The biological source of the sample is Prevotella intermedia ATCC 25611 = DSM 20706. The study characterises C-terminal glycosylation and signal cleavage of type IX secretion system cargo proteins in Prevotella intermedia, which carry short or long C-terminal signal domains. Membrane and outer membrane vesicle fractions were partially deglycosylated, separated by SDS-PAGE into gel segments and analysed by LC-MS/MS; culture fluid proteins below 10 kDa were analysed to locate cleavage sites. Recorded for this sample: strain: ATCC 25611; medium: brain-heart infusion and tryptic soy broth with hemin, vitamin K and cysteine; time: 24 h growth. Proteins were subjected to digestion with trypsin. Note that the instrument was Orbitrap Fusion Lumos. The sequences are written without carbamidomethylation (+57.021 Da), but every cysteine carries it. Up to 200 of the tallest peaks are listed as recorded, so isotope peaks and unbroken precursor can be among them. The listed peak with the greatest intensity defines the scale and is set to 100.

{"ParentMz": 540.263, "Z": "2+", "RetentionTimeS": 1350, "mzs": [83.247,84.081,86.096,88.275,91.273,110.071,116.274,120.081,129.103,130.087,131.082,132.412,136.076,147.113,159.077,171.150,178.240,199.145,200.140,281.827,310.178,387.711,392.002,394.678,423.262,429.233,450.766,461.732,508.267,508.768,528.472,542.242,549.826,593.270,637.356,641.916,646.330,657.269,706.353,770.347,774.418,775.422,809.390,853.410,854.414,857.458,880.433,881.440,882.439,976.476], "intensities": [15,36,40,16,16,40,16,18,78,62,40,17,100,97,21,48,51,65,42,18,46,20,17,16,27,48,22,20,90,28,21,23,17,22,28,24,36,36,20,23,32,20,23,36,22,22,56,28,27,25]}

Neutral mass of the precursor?
1078.511 Da, calculated as (m/z − 1.00728) × 2.

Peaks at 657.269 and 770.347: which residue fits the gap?
Here the gap is 113.078, a match for leucine or isoleucine (L/I) with its residue mass of 113.084.

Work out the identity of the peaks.
  84.081 imm(K-17)
  86.096 imm(L/I)
  110.071 imm(H)
  129.103 y1-18
  130.087 y1-17
  131.082 a2
  136.076 imm(Y)
  147.113 y1
  159.077 b2
  310.178 y2
  387.711 y6^2+
  423.262 y3
  508.267 precursor-64^2+
  508.768 precursor-64^2+ isotope
  542.242 b5
  593.270 b6-64
  637.356 y5
  657.269 b6
  706.353 b7-64
  770.347 b7
  774.418 y6
  775.422 y6 isotope
  857.458 y7-64

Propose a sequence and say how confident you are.
SAM(ox)HVDLYK - firm